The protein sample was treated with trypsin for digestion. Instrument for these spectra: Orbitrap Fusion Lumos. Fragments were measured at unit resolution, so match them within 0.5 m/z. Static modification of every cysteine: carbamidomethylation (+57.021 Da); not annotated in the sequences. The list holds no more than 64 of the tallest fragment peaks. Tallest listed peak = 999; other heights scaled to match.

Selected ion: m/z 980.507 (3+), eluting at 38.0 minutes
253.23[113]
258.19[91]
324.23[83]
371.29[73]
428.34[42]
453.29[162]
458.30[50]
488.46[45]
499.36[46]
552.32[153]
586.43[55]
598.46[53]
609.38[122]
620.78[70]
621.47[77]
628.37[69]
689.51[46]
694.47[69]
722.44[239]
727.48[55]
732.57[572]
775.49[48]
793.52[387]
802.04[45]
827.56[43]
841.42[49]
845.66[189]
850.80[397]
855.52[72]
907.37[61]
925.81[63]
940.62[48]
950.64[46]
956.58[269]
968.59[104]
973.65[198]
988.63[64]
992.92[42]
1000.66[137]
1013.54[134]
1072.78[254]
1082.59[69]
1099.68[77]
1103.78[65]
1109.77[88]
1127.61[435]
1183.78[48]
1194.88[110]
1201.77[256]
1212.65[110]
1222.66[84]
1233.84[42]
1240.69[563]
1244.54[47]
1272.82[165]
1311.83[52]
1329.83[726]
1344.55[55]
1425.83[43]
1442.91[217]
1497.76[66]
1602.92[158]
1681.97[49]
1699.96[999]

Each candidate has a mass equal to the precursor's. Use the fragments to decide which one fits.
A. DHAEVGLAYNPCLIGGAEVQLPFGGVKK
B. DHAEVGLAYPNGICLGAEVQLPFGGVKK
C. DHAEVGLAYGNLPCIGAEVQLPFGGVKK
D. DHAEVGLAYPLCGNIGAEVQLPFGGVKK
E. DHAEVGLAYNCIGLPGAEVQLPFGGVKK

C
The matched b and y ions number 21 for A, 25 for B, 32 for C, 23 for D and 22 for E.

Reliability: secure, 99%
Peak annotations: 253.23 = b2 | 258.19 = y2-NH3 | 324.23 = b3 | 453.29 = b4 | 488.46 = y5 | 552.32 = b5 | 609.38 = b6 | 694.47 = a7 | 722.44 = b7 | 732.57 = y7 | 775.49 = b8-H2O | 793.52 = b8 | 802.04 = y15++ | 827.56 = y8-H2O | 845.66 = y8 | 850.80 = y16++ | 907.37 = y17++ | 956.58 = b9 | 973.65 = y9 | 992.92 = y19++ | 1013.54 = b10 | 1072.78 = y10 | 1099.68 = a11 | 1109.77 = y21++ | 1127.61 = b11 | 1183.78 = y11-H2O | 1194.88 = y23++ | 1201.77 = y11 | 1212.65 = a12 | 1222.66 = b12-H2O | 1240.69 = b12 | 1244.54 = y24++ | 1272.82 = y12 | 1311.83 = y13-H2O | 1329.83 = y13 | 1344.55 = y26++ | 1442.91 = y14 | 1497.76 = b14 | 1602.92 = y15 | 1681.97 = y16-H2O | 1699.96 = y16